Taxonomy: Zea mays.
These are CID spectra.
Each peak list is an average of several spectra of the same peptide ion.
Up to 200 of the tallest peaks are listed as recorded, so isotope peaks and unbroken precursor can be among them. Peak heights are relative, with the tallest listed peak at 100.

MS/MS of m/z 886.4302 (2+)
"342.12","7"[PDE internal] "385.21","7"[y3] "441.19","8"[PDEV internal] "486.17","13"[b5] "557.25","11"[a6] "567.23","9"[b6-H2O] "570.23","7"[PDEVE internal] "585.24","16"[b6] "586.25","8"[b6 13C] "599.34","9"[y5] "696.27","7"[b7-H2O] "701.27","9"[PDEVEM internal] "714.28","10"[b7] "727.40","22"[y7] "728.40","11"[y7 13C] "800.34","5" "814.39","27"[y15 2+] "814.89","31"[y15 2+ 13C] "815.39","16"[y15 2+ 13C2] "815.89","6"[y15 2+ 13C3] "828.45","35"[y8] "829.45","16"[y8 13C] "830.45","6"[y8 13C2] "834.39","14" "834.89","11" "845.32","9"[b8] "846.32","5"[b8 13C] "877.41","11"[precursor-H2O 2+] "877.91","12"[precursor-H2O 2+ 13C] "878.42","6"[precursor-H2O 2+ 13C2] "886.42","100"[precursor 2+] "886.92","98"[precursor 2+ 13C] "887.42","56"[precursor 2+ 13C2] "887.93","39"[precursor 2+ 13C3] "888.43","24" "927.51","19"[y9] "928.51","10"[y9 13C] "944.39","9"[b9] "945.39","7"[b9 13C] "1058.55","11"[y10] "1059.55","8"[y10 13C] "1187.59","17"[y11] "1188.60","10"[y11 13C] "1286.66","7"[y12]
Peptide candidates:
1. GSPDEVEMVTGATIHTK [confident]
PTMs: none
Monoisotopic mass: 1770.8458 Da
Matched intensity: 93%
Backbone bonds with an ion: 9 of 16
Order not fixed by the main ion series: G1-S2, P3-E5, G11-A12, T13-I14, H15-K17